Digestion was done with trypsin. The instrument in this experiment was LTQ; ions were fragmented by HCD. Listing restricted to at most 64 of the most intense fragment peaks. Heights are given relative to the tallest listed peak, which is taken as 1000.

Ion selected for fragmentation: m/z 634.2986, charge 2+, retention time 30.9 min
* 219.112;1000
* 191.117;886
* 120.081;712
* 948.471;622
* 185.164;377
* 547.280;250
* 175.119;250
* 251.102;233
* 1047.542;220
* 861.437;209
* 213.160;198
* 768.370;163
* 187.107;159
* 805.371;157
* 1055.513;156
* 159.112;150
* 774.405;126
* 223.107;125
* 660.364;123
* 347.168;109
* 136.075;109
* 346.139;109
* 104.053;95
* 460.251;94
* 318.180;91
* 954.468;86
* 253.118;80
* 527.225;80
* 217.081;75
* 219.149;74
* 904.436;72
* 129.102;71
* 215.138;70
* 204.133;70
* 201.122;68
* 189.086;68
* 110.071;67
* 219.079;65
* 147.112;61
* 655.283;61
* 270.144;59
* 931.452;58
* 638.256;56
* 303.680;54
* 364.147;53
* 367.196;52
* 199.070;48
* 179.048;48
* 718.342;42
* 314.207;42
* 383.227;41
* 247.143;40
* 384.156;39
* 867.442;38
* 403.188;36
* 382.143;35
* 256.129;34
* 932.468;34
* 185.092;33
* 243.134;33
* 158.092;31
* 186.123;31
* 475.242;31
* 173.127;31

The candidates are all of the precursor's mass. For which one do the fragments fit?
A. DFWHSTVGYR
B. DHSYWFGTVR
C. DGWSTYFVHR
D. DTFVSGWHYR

Result: D, DTFVSGWHYR.

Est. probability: 0.99
Peak assignments:
y1 175.12
y3 475.24
y5 718.34
y6 805.37
y6++ 403.19
y7 904.44
b2 217.08
b3 364.15
y1-NH3 158.09
b2-H2O 199.07
b3-H2O 346.14
a2 189.09
imm H 110.07
imm F 120.08
imm Y 136.08
Likely also present: AFVSSNLSLGDR, 2+, precursor 633.33. Ions: b2 219.11, b3 318.18, y3 347.17, y4 460.25, y5 547.28, y6 660.36, y7 774.41, y8 861.44, y9 948.47, y10 1047.54